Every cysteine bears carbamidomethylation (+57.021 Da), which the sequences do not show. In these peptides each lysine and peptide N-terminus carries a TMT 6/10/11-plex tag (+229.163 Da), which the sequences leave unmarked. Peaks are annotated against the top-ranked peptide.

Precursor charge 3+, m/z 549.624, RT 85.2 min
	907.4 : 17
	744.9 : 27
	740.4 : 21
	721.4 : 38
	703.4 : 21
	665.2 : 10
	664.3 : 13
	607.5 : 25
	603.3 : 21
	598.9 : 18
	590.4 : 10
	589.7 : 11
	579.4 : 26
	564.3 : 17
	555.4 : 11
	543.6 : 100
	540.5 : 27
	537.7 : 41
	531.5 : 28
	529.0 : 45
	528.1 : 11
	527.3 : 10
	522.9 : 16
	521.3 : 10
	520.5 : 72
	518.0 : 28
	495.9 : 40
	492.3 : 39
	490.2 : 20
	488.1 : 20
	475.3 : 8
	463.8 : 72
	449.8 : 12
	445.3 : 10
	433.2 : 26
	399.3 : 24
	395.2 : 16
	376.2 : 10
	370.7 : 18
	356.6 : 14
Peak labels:
| m/z | ion |
|---|---|
| 543.6 | precursor-H2O+++ |
| 520.5 | b8++ or y3+ |
| 463.8 | b6++ |
| 492.3 | b7++ |
| 721.4 | y6+ |
| 433.2 | y2+ |
| 579.4 | y10++ |
| 607.5 | y4+ |
| 399.3 | b5++ |
| 740.4 | b4+ |
| 603.3 | b3+ |
| 490.2 | b2+ |
| 370.7 | b4++ |
| 598.9 | b10-H2O++ |
| 564.3 | b9++ |
| 907.4 | y8+ |
| 522.9 | y9++ |
| 664.3 | y5+ |
| 555.4 | b9-H2O++ |
| 590.4 | y4-NH3+ |
| 376.2 | y1+ |
Call: MELHGEGGSSGK
Estimated probability: 99%
Next best: nothing close
Chemical formula: C63[13C]8H117N17[15N]2O23S; Calculated mass: 1645.8500 Da; Share of listed intensity explained: 61%; Backbone bonds with an ion: 10 of 11; Neutral mass: 1645.850 Da; Specificity: one end was not made by the enzyme

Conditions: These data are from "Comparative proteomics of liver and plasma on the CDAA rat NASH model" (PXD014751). The sample analysed here came from Rattus norvegicus. Sample conditions: strain: Han Wistar (RjHan:WI); time: 12 weeks on diet; diet: CDAA and CSAA animals mixed in one TMT plex. Protease used: trypsin. The peptide ions were fragmented by CID; the mass spectrometer was Orbitrap Fusion Lumos. MS2 resolution: low (0.5 m/z tolerance).